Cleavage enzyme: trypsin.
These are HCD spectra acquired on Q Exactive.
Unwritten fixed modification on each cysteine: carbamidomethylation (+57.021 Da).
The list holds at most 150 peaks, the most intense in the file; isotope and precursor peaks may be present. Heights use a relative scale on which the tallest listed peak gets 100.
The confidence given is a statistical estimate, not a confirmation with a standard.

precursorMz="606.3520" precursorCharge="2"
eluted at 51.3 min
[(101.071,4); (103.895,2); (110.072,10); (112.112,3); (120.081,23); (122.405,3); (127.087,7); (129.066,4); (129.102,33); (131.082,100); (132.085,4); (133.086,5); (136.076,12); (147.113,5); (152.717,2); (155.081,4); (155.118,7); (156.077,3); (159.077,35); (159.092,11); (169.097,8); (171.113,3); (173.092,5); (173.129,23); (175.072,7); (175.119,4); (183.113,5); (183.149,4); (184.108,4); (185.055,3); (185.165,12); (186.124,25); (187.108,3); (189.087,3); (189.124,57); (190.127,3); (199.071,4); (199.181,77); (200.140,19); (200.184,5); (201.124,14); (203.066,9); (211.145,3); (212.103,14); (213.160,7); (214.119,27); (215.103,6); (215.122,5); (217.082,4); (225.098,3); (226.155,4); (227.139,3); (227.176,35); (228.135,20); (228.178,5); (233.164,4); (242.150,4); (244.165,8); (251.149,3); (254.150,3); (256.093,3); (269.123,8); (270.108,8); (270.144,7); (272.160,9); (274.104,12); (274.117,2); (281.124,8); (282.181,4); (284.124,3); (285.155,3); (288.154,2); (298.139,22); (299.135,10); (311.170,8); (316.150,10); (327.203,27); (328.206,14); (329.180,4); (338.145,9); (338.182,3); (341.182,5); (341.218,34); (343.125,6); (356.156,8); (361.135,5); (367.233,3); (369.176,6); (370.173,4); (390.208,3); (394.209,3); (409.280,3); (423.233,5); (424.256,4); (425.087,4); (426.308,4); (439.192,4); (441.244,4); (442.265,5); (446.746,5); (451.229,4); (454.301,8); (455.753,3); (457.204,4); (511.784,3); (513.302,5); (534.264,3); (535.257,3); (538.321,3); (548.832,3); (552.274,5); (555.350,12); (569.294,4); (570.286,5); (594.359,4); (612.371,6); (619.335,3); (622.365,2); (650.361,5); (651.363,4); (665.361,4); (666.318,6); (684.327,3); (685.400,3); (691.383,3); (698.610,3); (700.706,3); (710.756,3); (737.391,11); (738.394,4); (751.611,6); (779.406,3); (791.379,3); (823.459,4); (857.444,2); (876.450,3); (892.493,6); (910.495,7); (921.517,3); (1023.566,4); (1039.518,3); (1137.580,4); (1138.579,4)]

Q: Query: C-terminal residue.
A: Glycine [G].

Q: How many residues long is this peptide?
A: 12 residues long.

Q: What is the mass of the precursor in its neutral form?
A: By the relation M = (m/z − 1.00728) × 2, M is 1210.689 Da.

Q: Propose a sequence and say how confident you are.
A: LINLTGPNSIIG - 99%

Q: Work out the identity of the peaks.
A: y2-H2O = 171.11, y2 = 189.12, y2 isotope = 190.13, a2 = 199.18, a2 isotope = 200.18, b2 = 227.18, b2 isotope = 228.18, int. LTG-H2O = 254.15, int. GPN = 269.12, int. LTG = 272.16, int. PNS-H2O = 281.12, int. PNS = 299.14, int. NLT-H2O = 311.17, int. NLT = 329.18, b3 = 341.22, int. GPNS = 356.16, int. TGPN = 370.17, a4 = 426.31, int. INLT = 442.27, b4 = 454.30, b5-NH3 = 538.32, b5 = 555.35, b6-H2O = 594.36, b6 = 612.37, b8 = 823.46, b9-H2O = 892.49, b9 = 910.50, b10 = 1023.57

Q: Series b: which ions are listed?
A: b2, b3, b4, b5, b6, b8, b9 and b10.

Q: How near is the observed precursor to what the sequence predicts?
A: Calculation gives m/z 606.3533, hence an error of -2.2 ppm.

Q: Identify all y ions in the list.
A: y2.

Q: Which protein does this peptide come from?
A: superoxide dismutase (A0A1I8GP50), residues 102 to 113; it is shared, with other genes numbering 3.